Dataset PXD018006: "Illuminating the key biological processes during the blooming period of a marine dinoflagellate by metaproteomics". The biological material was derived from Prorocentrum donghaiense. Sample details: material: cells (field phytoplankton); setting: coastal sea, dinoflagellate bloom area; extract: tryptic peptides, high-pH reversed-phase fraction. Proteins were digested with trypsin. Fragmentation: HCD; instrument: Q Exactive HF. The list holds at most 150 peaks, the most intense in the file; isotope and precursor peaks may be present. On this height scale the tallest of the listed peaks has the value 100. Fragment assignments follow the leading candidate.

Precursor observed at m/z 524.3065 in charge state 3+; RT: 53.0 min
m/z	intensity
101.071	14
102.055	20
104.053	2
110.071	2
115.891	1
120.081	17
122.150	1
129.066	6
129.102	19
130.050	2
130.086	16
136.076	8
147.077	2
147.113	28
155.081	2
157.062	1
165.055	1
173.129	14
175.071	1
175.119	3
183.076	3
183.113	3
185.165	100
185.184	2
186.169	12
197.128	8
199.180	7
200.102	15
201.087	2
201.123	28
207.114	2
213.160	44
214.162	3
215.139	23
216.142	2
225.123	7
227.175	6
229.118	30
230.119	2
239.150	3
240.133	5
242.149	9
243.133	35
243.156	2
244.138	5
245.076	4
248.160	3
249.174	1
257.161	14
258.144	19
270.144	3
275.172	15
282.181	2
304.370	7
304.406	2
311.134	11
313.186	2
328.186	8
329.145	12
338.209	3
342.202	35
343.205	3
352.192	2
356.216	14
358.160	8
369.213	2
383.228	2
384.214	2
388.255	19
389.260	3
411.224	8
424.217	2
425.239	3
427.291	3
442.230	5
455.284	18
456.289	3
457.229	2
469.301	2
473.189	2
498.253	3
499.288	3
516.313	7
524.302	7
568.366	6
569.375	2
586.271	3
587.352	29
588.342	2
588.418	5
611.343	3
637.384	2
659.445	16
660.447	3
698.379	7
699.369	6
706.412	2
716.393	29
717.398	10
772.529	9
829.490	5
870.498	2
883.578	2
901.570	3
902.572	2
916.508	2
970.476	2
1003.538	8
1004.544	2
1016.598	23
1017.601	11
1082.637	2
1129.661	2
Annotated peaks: a2 (185.165) | b2 (213.160) | b3 (342.202) | IE internal (243.133) | y6 (716.393) | y5 (587.352) | LS internal (201.123) | y1 (147.113) | IE-CO internal (215.139) | immonium E (102.055) | y2-NH3 (258.144) | y1-H2O (129.102) | y3 (388.255) | b4 (455.284) | y1-NH3 (130.086) | AQ internal (200.102) | y2 (275.172) | immonium Q (101.071) | y2-H2O (257.161) | IEL internal (356.216) | LS-CO internal (173.129) | EAQ internal (329.145) | a2 iso1 (186.169) | EAQ-H2O internal (311.134) | y6 iso1 (717.398) | QI internal (242.149) | y9 (1003.538) | y4 (516.313) | IE-H2O internal (225.123) | y6-H2O (698.379) | LL-CO internal (199.180) | LL internal (227.175) | y6-NH3 (699.369) | b5 (568.366) | IE internal iso1 (244.138) | LEAQ internal (442.230) | a4 (427.291) | b2 iso1 (214.162) | IEL-H2O internal (338.209) | EA-H2O internal (183.076) | LS-H2O internal (183.113) | y3 iso1 (389.260) | b3 iso1 (343.205) | y4-NH3 (499.288) | b4 iso1 (456.289) | IELL internal (469.301) | SS-CO internal (147.077) | y9 iso1 (1004.544) | y8 (916.508) | b6-H2O (637.384) | AQI internal (313.186) | b5 iso1 (569.375) | EA internal (201.087) | IE-CO internal iso1 (216.142) | SS internal (175.071) | SS-H2O internal (157.062)
Putative IDs:
1. VIELLSSLEAQIQK 99%
Calculated mass: 1569.8978 Da; Precursor error: -0.1 ppm; Intensity explained: 73%; Bond coverage: 11 of 13; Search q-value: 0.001; Source protein: Uncharacterized protein (PCOR1329_LOCUS79457, A0ABN9XT76); Protein positions: 1823-1836; Neutral mass: 1569.898 Da